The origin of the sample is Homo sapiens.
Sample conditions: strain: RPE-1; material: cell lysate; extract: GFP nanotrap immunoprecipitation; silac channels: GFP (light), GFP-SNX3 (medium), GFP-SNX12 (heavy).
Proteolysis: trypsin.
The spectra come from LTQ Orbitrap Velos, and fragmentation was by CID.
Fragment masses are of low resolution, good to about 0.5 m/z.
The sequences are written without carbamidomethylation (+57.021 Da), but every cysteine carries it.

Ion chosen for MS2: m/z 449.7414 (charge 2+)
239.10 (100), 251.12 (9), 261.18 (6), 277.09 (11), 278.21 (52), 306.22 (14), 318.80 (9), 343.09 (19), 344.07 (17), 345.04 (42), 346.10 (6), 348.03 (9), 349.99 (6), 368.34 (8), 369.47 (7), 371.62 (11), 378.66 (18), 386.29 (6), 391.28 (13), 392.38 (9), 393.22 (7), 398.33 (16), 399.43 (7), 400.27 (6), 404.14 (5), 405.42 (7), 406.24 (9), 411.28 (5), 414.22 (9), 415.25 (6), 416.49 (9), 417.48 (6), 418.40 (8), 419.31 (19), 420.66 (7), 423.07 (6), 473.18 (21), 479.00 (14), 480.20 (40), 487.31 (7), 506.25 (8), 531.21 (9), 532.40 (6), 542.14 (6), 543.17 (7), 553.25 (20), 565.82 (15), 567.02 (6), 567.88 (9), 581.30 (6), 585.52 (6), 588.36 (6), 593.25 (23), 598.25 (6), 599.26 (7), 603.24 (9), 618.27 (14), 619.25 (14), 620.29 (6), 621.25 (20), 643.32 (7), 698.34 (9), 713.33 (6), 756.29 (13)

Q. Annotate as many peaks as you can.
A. {"y2-17": 261.18, "y2 or a3": 278.21, "b3": 306.22, "y6^2+": 378.66, "y7^2+": 414.22, "b4": 419.31, "y4": 480.20, "b5": 506.25, "y5": 593.25, "b6-18": 603.24, "b6": 621.25, "y6": 756.29}

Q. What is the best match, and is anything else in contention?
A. AAYLSDPR[Label:13C(6)] (confidence 99%)

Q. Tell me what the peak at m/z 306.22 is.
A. Peak m/z 306.22 -> b3: the first 3 residues (AAY), charge 1+.

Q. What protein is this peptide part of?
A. DNA-dependent protein kinase catalytic subunit (PRKDC, P78527), residues 3826 to 3833.

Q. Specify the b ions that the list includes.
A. b3, b4, b5 and b6.

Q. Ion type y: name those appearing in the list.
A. y4, y5, y6 and y7.